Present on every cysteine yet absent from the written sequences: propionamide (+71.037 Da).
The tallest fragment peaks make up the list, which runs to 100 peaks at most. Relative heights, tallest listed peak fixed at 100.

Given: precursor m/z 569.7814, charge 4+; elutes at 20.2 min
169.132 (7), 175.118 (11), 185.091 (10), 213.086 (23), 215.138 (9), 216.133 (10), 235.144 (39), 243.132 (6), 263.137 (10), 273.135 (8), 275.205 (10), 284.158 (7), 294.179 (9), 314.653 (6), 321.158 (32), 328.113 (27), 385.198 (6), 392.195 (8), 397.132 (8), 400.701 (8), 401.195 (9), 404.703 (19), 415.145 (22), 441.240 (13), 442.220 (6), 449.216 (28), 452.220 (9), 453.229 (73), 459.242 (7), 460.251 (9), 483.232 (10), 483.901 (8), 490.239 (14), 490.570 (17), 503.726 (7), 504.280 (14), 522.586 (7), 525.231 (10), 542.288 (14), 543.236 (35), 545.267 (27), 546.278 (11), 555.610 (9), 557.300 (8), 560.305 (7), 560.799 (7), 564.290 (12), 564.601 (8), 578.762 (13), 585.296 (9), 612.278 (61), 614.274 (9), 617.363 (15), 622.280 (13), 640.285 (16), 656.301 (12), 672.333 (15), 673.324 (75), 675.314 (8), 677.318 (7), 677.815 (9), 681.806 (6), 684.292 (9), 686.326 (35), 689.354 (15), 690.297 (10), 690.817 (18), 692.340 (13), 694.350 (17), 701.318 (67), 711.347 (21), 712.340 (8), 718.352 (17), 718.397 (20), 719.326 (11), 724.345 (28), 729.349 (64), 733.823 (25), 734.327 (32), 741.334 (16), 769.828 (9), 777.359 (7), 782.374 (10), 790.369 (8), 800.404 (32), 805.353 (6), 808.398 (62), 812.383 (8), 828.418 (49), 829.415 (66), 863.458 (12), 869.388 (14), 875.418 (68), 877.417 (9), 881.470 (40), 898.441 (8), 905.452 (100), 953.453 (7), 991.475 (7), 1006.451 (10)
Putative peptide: RPMGQMKPDDSKPPVYGACK (99%)
Chemical formula: C97H158N28O29S3
Calculated monoisotopic mass: 2275.0912 Da
Mass error: +2.3 ppm
Bond coverage: 13 of 19
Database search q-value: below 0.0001
Species: Homo sapiens
Measured neutral mass: 2275.096 Da
Order not shown by the fragments: R1-M3, Q5-M6, P8-D10, C19-K20
Peak labels: 294.18 = internal-PPV; 321.16 = y2; 328.11 = internal-PDD; 385.20 = b3; 392.20 = y3; 404.70 = y7(2+); 415.15 = internal-PDDS; 442.22 = b4; 449.22 = y4; 453.23 = y8(2+); 483.23 = y13(3+); 490.24 = b13(3+); 490.57 = b13(3+) 13C; 522.59 = b14(3+); 543.24 = internal-PDDSK; 555.61 = b15(3+); 578.76 = b10(2+); 612.28 = y5; 622.28 = b11(2+); 673.32 = a6; 677.32 = b12-18(2+); 677.82 = b12-17(2+); 684.29 = b6-17; 686.33 = b12(2+); 701.32 = b6; 711.35 = y6; 724.35 = y13(2+); 808.40 = y7; 812.38 = b7-17; 829.42 = b7; 905.45 = y8
Further peaks fit a co-eluting peptide: LRTEGDGVYTLNDKK [z=3] - 275.21 = y2; 504.28 = y4; 557.30 = b5; 617.36 = y5; 672.33 = b6; 729.35 = b7; 828.42 = b8; 881.47 = y7; 991.48 = b9

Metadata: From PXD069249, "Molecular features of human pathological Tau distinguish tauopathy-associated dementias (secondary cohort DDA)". Species of origin: Homo sapiens. Sample conditions: material: brain tissue, Brodmann area 39; extract: sarkosyl-insoluble fraction; clinical group: Pick's disease. Proteolysis: trypsin. Which instrument and fragmentation? Q Exactive HF and HCD.